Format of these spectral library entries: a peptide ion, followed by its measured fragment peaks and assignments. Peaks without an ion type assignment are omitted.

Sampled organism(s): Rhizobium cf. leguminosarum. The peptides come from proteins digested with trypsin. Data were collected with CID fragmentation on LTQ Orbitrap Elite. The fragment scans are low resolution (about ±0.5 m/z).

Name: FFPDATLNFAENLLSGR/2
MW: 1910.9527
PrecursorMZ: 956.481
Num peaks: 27
318.9 10 y3
432.1 5 y4
659.2 8 y6
679.1 4 b6
774.3 7 b7-H2O
788.3 9 y7
800.4 13 y15-H2O++
809.4 100 y15++
841.3 5 y8-H2O
859.4 18 y8
860.4 5 y8 isotope
1006.4 14 y9
1007.4 5 y9 isotope
1036.4 5 b9-NH3
1120.5 24 y10
1121.4 10 y10 isotope
1233.5 9 y11
1234.6 6 y11 isotope
1253.5 5 b11
1334.6 8 y12
1335.7 6 y12 isotope
1405.6 6 y13
1480.7 5 b13
1593.7 9 b14
1594.7 10 b14 isotope
1680.7 6 b15
1681.8 4 b15 isotope
Certainty: high

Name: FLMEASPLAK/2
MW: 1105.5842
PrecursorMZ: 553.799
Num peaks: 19
233.0 27 a2
261.0 41 b2
392.0 12 b3
423.5 34 y8++
428.1 6 y4
503.1 4 b4-H2O
515.3 21 y5
521.2 12 b4
544.6 18 precursor-H2O++
586.3 27 y6
587.2 5 y6 isotope
592.2 10 b5
715.3 52 y7
716.4 17 y7 isotope
828.4 4 y8-H2O
829.4 23 y8-NH3
846.4 100 y8
847.4 31 y8 isotope
960.4 4 b9
Certainty: high

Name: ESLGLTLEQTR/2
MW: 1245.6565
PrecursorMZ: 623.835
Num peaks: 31
275.9 11 y2
312.0 7 b3-H2O
369.0 25 b4-H2O
369.9 4 b4-H2O isotope
404.0 15 y3
405.1 4 y3 isotope
482.1 19 b5-H2O
483.1 7 b5-H2O isotope
500.1 11 b5
501.1 3 b5 isotope
515.7 25 y9++
533.1 43 y4
534.0 10 y4 isotope
583.2 20 b6-H2O
584.2 5 b6-H2O isotope
601.1 5 b6
614.6 12 precursor-H2O++
646.2 45 y5
647.2 12 y5 isotope
696.2 8 b7-H2O
714.2 4 b7
729.3 3 y6-H2O
747.3 100 y6
748.3 27 y6 isotope
825.3 11 b8-H2O
860.4 11 y7
861.3 5 y7 isotope
917.4 28 y8
918.4 12 y8 isotope
971.4 5 b9
1030.5 4 y9
Certainty: high

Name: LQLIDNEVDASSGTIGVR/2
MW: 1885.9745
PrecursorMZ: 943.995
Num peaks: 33
330.9 13 y3
355.1 14 b3
444.0 14 y4
468.1 13 b4
583.1 11 b5
602.2 21 y6
680.1 14 b6-NH3
689.2 33 y7
776.3 64 y8
809.2 29 b7-NH3
823.2 19 y16++
826.2 25 b7
847.3 28 y9
908.4 22 b8-NH3
925.3 35 b8
962.4 100 y10
963.2 20 y10 isotope
1040.4 15 b9
1043.4 11 y11-H2O
1061.4 62 y11
1094.3 17 b10-NH3
1111.4 11 b10
1190.4 24 y12
1198.5 15 b11
1304.5 57 y13
1401.5 11 y14-H2O
1419.5 70 y14
1420.5 14 y14 isotope
1532.6 22 y15
1556.7 11 b15
1645.8 14 y16
1712.6 13 b17
1713.6 13 b17 isotope
Certainty: high

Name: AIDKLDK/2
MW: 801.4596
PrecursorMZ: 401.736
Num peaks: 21
128.9 3 y1-H2O
146.9 9 y1
156.9 38 a2
184.9 16 b2
262.0 3 y2
299.9 7 b3
366.1 17 y6++
375.2 9 y3
392.6 15 precursor-H2O++
428.1 3 b4
503.2 13 y4
504.2 4 y4 isotope
523.3 2 b5-H2O
541.2 3 b5
600.2 15 y5-H2O
618.2 100 y5
619.2 31 y5 isotope
656.3 28 b6
657.3 9 b6 isotope
731.4 3 y6
732.5 1 y6 isotope
Certainty: high